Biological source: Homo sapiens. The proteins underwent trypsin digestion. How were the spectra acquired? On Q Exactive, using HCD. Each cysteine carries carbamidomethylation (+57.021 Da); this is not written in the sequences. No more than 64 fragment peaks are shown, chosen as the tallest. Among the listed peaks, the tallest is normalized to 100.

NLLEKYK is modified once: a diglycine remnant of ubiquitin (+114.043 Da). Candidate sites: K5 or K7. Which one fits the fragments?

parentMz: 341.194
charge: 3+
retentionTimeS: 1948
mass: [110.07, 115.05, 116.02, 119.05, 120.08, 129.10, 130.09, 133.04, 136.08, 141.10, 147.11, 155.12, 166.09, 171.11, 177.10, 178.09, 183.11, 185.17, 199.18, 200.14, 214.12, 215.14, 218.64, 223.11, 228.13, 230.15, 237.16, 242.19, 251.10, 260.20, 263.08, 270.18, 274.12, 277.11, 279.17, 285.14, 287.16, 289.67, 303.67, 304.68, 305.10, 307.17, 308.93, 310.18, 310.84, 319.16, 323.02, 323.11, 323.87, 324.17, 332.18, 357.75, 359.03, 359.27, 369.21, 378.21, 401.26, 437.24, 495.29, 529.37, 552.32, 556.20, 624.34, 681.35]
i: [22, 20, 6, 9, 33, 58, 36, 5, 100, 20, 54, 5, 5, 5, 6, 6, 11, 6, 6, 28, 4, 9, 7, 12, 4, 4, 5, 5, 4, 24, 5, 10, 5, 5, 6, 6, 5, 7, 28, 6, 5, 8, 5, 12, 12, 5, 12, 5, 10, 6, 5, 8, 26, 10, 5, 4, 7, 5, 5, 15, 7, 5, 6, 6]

Position of the modification: K5. Written out: NLLEK(gg)YK. Localization to K5 is in line with y1 at 147.11 and y2 at 310.18; localization to K7 is not.

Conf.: 98%
Ion assignments:
129.10	y1-H2O
130.09	y1-NH3
136.08	imm(Y)
147.11	y1
200.14	a2
228.13	b2
310.18	y2
332.18	y4-H2O²⁺
552.32	y3
681.35	y4